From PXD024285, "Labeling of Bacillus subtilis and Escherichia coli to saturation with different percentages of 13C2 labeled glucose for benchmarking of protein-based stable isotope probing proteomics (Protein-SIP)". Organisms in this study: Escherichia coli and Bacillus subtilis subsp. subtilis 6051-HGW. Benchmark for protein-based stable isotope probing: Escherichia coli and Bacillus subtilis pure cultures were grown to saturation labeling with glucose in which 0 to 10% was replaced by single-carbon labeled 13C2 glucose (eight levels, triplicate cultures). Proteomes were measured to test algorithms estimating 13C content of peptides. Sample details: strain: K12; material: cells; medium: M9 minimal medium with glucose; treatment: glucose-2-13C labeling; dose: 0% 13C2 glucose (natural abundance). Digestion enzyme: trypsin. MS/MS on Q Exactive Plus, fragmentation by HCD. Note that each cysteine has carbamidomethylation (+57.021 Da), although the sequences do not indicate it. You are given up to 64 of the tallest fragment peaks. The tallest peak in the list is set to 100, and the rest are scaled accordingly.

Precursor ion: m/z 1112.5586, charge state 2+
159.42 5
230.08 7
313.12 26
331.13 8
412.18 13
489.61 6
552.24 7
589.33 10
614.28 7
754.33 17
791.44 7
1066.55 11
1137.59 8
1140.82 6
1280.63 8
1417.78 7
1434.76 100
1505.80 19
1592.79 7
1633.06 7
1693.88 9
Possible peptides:
* NDTVTTSAPVTAFGATTTNNIK (fairly high)
Modifications: none; Share of listed intensity explained: 76%; Bonds covered: 9 of 21; Precursor neutral mass: 2223.103 Da; Cleavage: one end was not made by the enzyme
Fragment ions: [(230.08, "b2"), (313.12, "b3-H2O"), (331.13, "b3"), (412.18, "b4-H2O"), (589.33, "y5"), (614.28, "b6-H2O"), (791.44, "y7"), (1066.55, "y10"), (1137.59, "y11"), (1434.76, "y14"), (1505.80, "y15"), (1693.88, "y17")]